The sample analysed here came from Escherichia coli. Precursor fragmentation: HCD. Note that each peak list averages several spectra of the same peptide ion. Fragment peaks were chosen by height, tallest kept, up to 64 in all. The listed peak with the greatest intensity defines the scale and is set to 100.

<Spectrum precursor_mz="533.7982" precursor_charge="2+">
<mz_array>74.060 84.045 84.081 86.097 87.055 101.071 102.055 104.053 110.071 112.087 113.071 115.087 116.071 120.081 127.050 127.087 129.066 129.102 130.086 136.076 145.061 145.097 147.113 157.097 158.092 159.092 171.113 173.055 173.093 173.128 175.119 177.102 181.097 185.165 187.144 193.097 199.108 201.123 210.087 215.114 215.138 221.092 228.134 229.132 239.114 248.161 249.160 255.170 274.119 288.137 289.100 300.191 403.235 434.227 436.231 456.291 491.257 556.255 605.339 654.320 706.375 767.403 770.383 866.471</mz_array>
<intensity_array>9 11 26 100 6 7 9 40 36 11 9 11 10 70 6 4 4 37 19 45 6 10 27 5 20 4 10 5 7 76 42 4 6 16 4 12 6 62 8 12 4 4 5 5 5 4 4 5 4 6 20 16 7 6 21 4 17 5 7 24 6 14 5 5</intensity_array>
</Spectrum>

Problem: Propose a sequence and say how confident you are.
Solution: SLVIYGSTAR
Conf.: confident, 99%

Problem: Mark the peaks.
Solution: T immonium (74.06); L/I immonium (86.10); R-17 immonium (112.09); internal GS-18 (127.05); Y immonium (136.08); internal GS (145.06); internal TA-28 (145.10); y1-17 (158.09); y1-17 M+1 (159.09); internal TA (173.09); a2 (173.13); y1 (175.12); internal YG-28 (193.10); b2 (201.12); internal YG (221.09); y2-17 (229.13); b3 (300.19); y5 (491.26); y6 (654.32); y7 (767.40); y8 (866.47)

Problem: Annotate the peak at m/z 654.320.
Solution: At m/z 654.320: y6, corresponding to the last 6 residues (YGSTAR), charge 1+.

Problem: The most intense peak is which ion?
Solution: The ion L/I immonium accounts for m/z 86.097: the immonium ion of leucine or isoleucine.

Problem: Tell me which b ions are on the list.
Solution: b2 and b3.